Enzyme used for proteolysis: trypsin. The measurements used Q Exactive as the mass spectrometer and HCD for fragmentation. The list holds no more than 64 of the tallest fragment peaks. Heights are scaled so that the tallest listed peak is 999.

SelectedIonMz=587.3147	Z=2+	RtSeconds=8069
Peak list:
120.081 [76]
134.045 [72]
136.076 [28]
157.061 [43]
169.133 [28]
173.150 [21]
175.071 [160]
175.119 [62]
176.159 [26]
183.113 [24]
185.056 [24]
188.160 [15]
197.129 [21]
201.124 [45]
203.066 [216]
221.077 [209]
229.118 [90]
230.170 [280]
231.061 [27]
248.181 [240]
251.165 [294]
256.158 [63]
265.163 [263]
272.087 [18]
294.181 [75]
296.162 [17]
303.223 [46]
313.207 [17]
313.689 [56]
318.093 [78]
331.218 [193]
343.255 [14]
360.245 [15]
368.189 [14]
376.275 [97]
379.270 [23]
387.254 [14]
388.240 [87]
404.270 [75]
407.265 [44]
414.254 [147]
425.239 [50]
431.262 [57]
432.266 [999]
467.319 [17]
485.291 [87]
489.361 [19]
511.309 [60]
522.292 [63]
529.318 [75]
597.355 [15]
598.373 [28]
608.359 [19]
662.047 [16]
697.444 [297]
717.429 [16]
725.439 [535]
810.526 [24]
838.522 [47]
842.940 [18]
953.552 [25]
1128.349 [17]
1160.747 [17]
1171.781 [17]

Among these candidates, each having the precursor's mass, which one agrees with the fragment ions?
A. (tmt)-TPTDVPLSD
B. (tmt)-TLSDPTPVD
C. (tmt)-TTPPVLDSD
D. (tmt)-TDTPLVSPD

(tmt)-TTPPVLDSD, choice C. Count of matched b and y ions: 5 for A, 2 for B, 8 for C and 2 for D.

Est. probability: 99%
Fragment matches: 134.045 y1; 169.133 int(PV-CO); 197.129 int(PV); 201.124 int(LD-CO); 203.066 y2-H2O; 221.077 y2; 229.118 int(LD); 230.170 cleaved tag; 294.181 int(PPV); 296.162 int(TPP); 303.223 a1; 318.093 y3-H2O; 331.218 b1; 404.270 a2; 407.265 int(PPVL); 414.254 b2-H2O; 425.239 int(PVLD); 432.266 b2; 511.309 b3-H2O; 522.292 int(PPVLD); 529.318 b3; 608.359 b4-H2O; 697.444 a5; 725.439 b5; 810.526 a6; 838.522 b6; 953.552 b7